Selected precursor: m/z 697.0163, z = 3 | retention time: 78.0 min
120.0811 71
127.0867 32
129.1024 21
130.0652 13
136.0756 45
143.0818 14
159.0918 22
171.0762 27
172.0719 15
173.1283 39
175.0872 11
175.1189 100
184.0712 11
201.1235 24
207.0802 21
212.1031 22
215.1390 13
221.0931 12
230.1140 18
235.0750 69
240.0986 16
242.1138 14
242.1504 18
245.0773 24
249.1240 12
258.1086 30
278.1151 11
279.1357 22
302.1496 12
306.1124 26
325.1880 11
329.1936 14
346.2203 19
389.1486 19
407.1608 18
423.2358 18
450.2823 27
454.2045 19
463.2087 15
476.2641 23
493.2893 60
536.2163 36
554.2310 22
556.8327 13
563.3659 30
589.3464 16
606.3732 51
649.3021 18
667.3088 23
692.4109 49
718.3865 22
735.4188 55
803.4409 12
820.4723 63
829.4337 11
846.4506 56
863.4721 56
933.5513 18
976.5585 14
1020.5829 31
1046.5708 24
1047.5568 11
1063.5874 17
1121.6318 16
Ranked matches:
- M[+15.9949]SATFIGNSTSIQELFK[+43.0058]R: 90%
PTMs: oxidation on M1 and carbamylation on K17; Molecular formula: C90H145N25O30S; Bond coverage: 13 of 17; Neutral mass: 2088.027 Da; Order not shown by the fragments: M1-S2, G7-T10
What each peak is: 175.1189 = y1 | 120.0811 = imm F | 235.0750 = b2 | 493.2893 = y3 | 863.4721 = y6 | 846.4506 = y6-NH3 | 735.4188 = y5 | 606.3732 = y4 | 173.1283 = int(SI-CO) | 536.2163 = b5-H2O | 258.1086 = int(QE) | 171.0762 = b2-CH4SO | 306.1124 = b3 | 201.1235 = int(SI) | 1046.5708 = y8-NH3 | 476.2641 = y3-NH3 | 667.3088 = b6 | 554.2310 = b5 | 718.3865 = y5-NH3 | 207.0802 = a2 | 389.1486 = b4-H2O | 346.2203 = y2 | 649.3021 = b6-H2O | 423.2358 = y6-H2O++ | 242.1504 = int(IQ) | 230.1140 = int(QE-CO) | 407.1608 = b4 | 1063.5874 = y8 | 240.0986 = int(QE-H2O) | 589.3464 = y4-NH3 | 172.0719 = int(GN) | 976.5585 = y7 | 242.1138 = b3-CH4SO | 329.1936 = y2-NH3 | 249.1240 = int(TF) | 278.1151 = a3

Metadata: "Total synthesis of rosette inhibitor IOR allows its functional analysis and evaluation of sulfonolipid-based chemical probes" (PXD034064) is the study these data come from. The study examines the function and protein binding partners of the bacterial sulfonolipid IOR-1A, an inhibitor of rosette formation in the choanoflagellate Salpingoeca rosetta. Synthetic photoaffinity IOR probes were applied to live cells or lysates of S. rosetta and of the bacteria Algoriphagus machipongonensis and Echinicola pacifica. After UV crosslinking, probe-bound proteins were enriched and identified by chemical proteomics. The protein sample was treated with trypsin for digestion.